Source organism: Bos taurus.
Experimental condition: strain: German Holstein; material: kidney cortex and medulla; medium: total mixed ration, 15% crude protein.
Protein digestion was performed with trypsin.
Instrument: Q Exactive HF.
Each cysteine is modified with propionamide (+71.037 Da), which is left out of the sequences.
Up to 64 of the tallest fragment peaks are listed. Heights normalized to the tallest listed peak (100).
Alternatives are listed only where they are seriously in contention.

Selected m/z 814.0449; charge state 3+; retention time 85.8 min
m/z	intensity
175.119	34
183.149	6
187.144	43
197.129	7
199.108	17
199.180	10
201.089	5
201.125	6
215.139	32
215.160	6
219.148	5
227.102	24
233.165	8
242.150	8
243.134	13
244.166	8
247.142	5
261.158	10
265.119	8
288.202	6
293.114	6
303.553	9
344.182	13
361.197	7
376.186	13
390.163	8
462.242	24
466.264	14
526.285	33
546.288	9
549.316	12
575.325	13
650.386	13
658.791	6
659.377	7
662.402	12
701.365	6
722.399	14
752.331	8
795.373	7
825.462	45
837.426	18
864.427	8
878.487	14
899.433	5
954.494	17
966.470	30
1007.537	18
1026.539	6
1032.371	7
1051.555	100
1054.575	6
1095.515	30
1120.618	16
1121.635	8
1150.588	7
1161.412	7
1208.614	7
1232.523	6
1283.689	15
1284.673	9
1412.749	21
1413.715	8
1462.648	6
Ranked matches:
  IFDLGLGDDDGNLEEDFITWR: 99%
Mods: none
Elemental formula: C109H158N26O38
Mass error: -4.2 ppm
Explained intensity: 25%
Cleavages seen: 13 of 20
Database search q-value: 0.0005
Protein match: NADPH--cytochrome P450 reductase (POR, Q3SYT8)
Position in protein: 200-220
Protein's organism: Bos taurus
Order not shown by the fragments: I1-F2, L4-G5, G7-N12
Assignments:
175.12,y1
361.20,y2
462.24,y3
575.33,y4
722.40,y5
837.43,y6
966.47,y7
1095.52,y8
1208.61,y9
261.16,b2
376.19,b3
546.29,b5
659.38,b6
1232.52,b12
233.17,a2